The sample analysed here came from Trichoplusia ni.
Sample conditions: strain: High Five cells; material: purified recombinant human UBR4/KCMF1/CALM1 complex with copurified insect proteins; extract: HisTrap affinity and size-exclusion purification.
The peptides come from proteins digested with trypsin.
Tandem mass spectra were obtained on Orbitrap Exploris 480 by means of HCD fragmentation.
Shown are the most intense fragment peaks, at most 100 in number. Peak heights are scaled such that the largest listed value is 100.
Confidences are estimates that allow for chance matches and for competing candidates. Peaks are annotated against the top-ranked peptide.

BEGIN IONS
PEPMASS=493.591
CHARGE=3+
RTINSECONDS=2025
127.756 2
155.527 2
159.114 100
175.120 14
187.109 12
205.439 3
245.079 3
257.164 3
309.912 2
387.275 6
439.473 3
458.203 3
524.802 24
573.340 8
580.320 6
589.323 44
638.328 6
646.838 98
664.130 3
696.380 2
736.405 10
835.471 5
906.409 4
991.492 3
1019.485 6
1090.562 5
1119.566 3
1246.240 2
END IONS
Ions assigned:
159.114 a(2)
175.120 y(1)
187.109 b(2)
245.079 int. DE
257.164 y(2)-NH3
387.275 y(3)
458.203 int. DEGR
524.802 y(9)(2+)
573.340 y(5)
580.320 y(10)-H2O(2+)
589.323 y(10)(2+)
638.328 y(11)-NH3(2+)
646.838 y(11)(2+)
736.405 y(6)
835.471 y(7)
Possible sequences:
* SVDEGRVYGEIVR, probability 0.99
Share of listed intensity explained: 89%
Organism: Trichoplusia ni
Residues the ladder does not order: S1-V2, G5-R6, G9-E10, I11-V12